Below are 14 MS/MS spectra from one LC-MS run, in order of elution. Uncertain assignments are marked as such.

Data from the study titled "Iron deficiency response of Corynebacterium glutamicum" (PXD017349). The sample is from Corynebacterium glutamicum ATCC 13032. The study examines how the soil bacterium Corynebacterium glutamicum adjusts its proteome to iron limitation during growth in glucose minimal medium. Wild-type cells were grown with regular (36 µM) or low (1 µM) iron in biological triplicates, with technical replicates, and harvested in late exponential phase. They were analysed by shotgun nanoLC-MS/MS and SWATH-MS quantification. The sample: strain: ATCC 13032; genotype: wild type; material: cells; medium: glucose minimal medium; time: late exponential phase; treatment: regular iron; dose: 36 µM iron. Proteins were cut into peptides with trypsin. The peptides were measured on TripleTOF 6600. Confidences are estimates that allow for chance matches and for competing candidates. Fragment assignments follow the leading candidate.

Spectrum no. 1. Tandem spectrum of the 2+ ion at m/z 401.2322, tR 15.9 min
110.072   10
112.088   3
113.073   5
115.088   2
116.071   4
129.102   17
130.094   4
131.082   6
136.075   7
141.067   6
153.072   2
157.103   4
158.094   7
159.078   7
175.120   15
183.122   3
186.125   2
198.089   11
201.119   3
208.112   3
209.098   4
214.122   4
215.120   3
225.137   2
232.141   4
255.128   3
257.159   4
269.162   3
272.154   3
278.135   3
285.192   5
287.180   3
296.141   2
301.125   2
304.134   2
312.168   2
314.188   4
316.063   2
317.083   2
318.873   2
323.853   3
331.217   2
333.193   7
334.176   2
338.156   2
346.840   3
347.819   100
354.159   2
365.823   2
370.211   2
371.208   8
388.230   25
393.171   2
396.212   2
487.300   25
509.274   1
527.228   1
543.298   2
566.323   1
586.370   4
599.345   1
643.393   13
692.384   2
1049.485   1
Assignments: 175.120 y_1, 388.230 y_4, 487.300 y_5, 586.370 y_6, 643.393 y_7, 159.078 b_2, 158.094 y_1-NH3, 257.159 y_2-NH3, 314.188 y_3-NH3, 371.208 y_4-NH3, 141.067 b_2-H2O, 198.089 b_3-H2O, 131.082 a_2, 112.088 imm(R-NH3)
Hits:
1. GTGVVGGVR | almost certain, 99%
Error: -0.8 ppm
Share of listed intensity explained: 35%
Taxon: Corynebacterium glutamicum

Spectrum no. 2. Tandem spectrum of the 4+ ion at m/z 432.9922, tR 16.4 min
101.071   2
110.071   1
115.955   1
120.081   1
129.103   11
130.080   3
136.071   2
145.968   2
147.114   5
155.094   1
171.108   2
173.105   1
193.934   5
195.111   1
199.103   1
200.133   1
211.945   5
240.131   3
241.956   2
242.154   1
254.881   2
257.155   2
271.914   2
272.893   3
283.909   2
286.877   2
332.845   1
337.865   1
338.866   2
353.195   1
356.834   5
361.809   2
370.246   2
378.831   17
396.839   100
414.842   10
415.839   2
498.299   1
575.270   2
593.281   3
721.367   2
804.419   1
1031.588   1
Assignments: 147.114 y_1, 593.281 y_5, 721.367 y_6, 370.246 b_3, 498.299 b_4, 129.103 y_1-H2O, 575.270 y_5-H2O, 804.419 y_7-H2O, 240.131 b_2-NH3, 101.071 imm(Q)
Hits:
1. KQLQQALPTKSETEK | highly likely, 90%
Error: -1.2 ppm
Share of listed intensity explained: 14%
Taxon: Corynebacterium glutamicum

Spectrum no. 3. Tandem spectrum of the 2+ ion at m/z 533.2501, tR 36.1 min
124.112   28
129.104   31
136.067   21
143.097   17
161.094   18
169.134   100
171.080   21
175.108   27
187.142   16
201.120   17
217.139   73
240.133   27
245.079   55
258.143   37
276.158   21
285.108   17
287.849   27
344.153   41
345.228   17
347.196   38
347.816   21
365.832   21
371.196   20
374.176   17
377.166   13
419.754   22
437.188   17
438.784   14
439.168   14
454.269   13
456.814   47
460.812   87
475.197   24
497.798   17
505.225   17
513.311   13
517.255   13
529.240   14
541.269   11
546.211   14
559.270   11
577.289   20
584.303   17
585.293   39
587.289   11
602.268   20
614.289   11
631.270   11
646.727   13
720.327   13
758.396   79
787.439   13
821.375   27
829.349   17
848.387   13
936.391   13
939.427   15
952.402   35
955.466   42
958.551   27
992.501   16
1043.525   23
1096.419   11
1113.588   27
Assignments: 276.158 y_2, 347.196 y_3, 821.375 y_7, 952.402 y_8, 129.104 y_1-H2O, 258.143 y_2-H2O, 217.139 a_2
Hits:
1. LMDEVMAEK | highly likely, 90%
Error: -2.4 ppm
Share of listed intensity explained: 16%
Taxon: Corynebacterium glutamicum

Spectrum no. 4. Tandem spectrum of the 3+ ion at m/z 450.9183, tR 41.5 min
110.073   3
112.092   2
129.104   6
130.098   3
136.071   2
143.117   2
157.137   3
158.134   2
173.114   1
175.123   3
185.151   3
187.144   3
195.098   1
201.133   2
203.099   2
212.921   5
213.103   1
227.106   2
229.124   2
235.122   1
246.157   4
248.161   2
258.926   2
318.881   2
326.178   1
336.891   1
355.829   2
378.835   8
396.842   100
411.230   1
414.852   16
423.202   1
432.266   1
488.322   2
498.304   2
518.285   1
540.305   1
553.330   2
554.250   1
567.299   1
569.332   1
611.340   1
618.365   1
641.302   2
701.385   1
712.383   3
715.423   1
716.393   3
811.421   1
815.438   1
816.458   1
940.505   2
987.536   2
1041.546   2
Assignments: 641.302 y_5, 498.304 b_4, 940.505 b_8, 110.073 imm(H)
Hits:
1. RLVEVLDDVHR | more likely than not, 65%
2. VLPTEVTHIDAR | less likely, 5%
The evidence is split between these peptides.

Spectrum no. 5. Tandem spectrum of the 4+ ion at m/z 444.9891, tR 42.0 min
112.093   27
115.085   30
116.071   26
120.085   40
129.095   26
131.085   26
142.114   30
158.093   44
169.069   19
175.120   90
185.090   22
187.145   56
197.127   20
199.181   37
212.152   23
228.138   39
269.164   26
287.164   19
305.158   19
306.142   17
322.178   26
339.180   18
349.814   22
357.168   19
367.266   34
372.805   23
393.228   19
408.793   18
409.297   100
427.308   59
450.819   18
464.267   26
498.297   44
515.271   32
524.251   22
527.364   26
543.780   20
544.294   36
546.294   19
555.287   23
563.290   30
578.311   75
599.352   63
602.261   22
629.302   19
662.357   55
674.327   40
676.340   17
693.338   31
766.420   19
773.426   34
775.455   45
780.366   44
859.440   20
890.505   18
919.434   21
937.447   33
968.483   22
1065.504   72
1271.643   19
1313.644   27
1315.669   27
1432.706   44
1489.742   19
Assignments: 175.120 y_1, 393.228 y_3, 464.267 y_4, 578.311 y_5, 693.338 y_6, 780.366 y_7, 1065.504 y_9, 555.287 y_14^3, 158.093 y_1-NH3, 305.158 y_2-NH3, 919.434 y_8-NH3, 524.251 y_9-H2O^2, 1432.706 y_12-NH3, 197.127 b_2-H2O, 187.145 a_2
Hits:
1. LTLLRDERSDNAAFR | almost certain, 99%
Error: -0.3 ppm
Share of listed intensity explained: 29%
Taxon: Corynebacterium glutamicum

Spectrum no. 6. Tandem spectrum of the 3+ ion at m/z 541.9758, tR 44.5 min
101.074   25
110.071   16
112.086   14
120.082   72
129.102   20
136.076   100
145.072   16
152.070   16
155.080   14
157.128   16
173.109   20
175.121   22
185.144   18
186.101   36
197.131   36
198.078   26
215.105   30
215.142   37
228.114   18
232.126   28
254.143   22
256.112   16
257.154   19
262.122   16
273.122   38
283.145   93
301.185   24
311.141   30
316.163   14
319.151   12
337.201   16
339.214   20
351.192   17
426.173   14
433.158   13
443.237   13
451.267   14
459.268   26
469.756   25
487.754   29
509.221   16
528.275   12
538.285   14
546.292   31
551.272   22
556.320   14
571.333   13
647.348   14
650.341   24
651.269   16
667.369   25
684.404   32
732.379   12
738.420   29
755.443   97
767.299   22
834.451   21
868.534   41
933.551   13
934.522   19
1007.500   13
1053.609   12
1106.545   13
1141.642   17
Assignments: 301.185 y_3, 571.333 y_5, 684.404 y_6, 755.443 y_7, 868.534 y_8, 1053.609 b_10, 129.102 y_1-H2O, 738.420 y_7-NH3, 215.142 a_2, 112.086 imm(R-NH3)
Hits:
1. ELIQSGQIALNRGPK | highly likely, 90%
Error: -3.0 ppm
Share of listed intensity explained: 20%
Taxon: Corynebacterium glutamicum

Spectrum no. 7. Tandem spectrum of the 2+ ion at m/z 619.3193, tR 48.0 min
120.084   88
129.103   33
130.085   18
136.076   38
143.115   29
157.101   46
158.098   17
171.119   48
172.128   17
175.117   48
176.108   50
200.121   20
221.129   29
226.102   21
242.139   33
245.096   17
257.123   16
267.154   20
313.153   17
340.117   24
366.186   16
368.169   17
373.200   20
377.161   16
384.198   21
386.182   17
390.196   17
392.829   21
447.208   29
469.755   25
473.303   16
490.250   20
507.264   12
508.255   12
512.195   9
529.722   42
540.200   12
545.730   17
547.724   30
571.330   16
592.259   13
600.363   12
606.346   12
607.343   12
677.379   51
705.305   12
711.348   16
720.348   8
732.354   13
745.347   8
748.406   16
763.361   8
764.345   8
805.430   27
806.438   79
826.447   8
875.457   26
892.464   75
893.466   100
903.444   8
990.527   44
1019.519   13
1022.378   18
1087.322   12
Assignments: 175.117 y_1, 507.264 y_4, 606.346 y_5, 677.379 y_6, 748.406 y_7, 805.430 y_8, 892.464 y_9, 490.250 y_4-NH3, 221.129 a_2
Hits:
1. FTPSGAAVANFR | almost certain, 99%
Error: -0.9 ppm
Share of listed intensity explained: 18%
Taxon: Corynebacterium glutamicum

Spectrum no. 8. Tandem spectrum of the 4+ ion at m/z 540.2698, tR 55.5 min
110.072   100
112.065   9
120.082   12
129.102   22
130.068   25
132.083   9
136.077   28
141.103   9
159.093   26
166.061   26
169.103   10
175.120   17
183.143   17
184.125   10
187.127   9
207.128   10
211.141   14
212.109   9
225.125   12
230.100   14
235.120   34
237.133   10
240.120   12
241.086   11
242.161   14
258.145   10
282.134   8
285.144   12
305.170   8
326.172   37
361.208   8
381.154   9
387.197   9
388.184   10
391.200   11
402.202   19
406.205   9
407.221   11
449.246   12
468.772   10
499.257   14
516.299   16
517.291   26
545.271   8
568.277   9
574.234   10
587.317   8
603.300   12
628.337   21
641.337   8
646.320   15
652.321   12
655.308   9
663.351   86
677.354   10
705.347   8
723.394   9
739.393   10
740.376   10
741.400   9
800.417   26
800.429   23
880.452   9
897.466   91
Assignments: 175.120 y_1, 516.299 y_5, 663.351 y_6, 800.417 y_7, 897.466 y_8, 449.246 y_8^2, 499.257 y_5-NH3, 646.320 y_6-NH3, 880.452 y_8-NH3, 603.300 y_11-NH3^2, 326.172 internal PLD, 652.321 internal PHFNGV, 110.072 imm(H), 120.082 imm(F), 159.093 imm(W)
Hits:
1. HKNDSWPAPLDPHFNGVAR | highly likely, 90%
Error: -0.2 ppm
Share of listed intensity explained: 44%
Taxon: Corynebacterium glutamicum

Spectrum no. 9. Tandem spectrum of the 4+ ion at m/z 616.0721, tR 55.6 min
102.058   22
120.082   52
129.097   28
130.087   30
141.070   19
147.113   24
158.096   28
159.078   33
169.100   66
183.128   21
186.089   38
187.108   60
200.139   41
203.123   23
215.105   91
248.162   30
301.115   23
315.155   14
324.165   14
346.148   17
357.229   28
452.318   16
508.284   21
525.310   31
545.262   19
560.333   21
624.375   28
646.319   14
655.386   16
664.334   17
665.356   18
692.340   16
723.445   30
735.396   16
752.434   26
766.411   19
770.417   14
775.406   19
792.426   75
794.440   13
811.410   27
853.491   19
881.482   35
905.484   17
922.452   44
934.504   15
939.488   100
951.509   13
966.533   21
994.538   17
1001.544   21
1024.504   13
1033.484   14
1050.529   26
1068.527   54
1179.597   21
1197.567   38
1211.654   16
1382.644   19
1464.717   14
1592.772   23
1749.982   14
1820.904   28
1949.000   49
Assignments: 147.113 y_1, 248.162 y_2, 735.396 y_6, 792.426 y_7, 939.488 y_8, 1068.527 y_9, 1197.567 y_10, 1382.644 y_12, 1592.772 y_14, 1949.000 y_17, 215.105 b_2, 966.533 b_9, 130.087 y_1-NH3, 922.452 y_8-NH3, 1050.529 y_9-H2O, 187.108 a_2, 301.115 internal DAN, 120.082 imm(F)
Hits:
1. VDANLSLRPIGQEEFGTRTETK | almost certain, 99%
Error: -0.6 ppm
Share of listed intensity explained: 43%
Taxon: Corynebacterium glutamicum

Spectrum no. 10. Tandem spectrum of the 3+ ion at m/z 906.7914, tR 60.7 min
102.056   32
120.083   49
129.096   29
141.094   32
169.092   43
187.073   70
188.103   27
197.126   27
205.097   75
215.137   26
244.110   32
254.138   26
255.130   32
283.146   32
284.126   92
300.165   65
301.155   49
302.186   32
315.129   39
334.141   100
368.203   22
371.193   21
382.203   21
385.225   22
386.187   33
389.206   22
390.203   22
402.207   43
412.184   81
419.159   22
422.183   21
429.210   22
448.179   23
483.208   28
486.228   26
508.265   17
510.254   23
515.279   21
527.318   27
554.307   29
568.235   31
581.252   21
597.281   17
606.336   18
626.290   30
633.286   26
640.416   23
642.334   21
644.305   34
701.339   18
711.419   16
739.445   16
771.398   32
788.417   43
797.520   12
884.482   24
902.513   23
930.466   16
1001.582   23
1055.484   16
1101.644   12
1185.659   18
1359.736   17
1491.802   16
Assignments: 390.203 y_3, 788.417 y_7, 1101.644 y_10, 205.097 b_2, 334.141 b_3, 633.286 b_6, 771.398 y_7-NH3, 884.482 y_8-NH3, 1185.659 y_11-NH3, 1359.736 y_13-NH3, 429.210 b_4-H2O, 284.126 internal PAD, 300.165 internal NGK, 315.129 internal ADQ, 389.206 internal STTV, 412.184 internal PADQ, 102.056 imm(E), 120.083 imm(F)
Hits:
1. FGEIEGIPADQANSSTTVIKVNGKNE | about even, 60%

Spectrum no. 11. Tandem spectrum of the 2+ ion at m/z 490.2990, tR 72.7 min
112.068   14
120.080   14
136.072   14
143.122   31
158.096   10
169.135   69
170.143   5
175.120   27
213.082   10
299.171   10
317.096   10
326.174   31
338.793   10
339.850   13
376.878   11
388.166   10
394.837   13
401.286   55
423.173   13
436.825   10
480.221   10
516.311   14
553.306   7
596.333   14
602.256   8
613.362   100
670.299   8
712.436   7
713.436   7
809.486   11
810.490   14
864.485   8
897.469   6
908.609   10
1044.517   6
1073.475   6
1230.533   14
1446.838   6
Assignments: 175.120 y_1, 401.286 y_3, 516.311 y_4, 613.362 y_5, 712.436 y_6, 809.486 y_7, 596.333 y_5-NH3
Hits:
1. GIPVPDLLR | almost certain, 99%
Error: -2.8 ppm
Share of listed intensity explained: 36%
Taxon: Corynebacterium glutamicum

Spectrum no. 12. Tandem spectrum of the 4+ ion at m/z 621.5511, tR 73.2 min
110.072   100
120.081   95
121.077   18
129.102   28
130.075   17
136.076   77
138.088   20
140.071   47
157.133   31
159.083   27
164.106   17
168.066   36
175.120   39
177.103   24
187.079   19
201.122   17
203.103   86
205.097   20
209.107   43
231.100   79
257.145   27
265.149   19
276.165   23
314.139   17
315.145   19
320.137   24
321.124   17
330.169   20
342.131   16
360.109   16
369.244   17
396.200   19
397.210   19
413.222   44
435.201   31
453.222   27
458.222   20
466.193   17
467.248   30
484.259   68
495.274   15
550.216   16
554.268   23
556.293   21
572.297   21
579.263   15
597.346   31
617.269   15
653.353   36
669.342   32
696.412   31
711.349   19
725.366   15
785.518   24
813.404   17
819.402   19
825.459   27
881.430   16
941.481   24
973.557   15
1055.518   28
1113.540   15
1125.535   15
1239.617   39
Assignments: 175.120 y_1, 276.165 y_2, 413.222 y_3, 484.259 y_4, 597.346 y_5, 696.412 y_6, 825.459 y_7, 1055.518 y_9, 1239.617 y_11, 231.100 b_2, 130.075 y_2-NH3^2, 396.200 y_3-NH3, 203.103 a_2, 342.131 internal DPE, 435.201 internal PEAH, 110.072 imm(H), 120.081 imm(F)
Hits:
1. TELGFDPEAHFAIDDEVIAHTR | highly likely, 90%
Error: -0.5 ppm
Share of listed intensity explained: 42%
Taxon: Corynebacterium glutamicum

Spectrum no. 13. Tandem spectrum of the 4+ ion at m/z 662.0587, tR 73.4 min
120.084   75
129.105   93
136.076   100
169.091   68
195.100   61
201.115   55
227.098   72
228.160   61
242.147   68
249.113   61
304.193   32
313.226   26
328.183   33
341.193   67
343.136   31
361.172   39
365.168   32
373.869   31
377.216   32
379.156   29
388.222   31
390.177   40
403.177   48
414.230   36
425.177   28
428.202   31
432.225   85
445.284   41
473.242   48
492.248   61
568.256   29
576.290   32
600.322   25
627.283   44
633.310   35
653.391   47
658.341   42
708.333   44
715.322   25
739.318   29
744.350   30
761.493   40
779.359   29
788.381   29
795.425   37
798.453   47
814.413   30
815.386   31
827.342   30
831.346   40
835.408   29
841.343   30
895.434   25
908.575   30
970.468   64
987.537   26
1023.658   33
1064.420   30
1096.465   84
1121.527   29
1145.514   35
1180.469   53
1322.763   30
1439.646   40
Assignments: 432.225 y_4, 708.333 y_6, 779.359 y_7, 1096.465 b_9, 1439.646 b_12, 136.076 imm(Y)
Hits:
1. LGYDNFDRDLTEEQVAAFEAEGR | about even, 60%

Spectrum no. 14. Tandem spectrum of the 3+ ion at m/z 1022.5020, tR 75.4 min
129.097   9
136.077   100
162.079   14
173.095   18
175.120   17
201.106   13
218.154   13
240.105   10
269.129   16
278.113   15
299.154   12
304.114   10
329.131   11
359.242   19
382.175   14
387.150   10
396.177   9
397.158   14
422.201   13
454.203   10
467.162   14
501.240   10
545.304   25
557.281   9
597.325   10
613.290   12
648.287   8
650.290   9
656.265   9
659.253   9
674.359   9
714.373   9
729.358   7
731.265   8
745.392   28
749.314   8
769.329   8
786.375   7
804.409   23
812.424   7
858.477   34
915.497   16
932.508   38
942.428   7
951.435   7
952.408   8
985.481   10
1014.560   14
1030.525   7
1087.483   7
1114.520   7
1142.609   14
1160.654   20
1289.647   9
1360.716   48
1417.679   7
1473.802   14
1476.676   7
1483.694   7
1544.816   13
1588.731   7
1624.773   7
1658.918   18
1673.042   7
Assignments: 932.508 y_8, 1289.647 y_11, 1360.716 y_12, 1473.802 y_13, 1544.816 y_14, 278.113 b_3, 915.497 y_8-NH3, 1030.525 y_9-NH3, 1142.609 y_10-H2O, 501.240 internal NRET, 136.077 imm(Y)
Hits:
1. GGYMDGNALTAEQVNAIAELDNRETTLAK | about even, 60%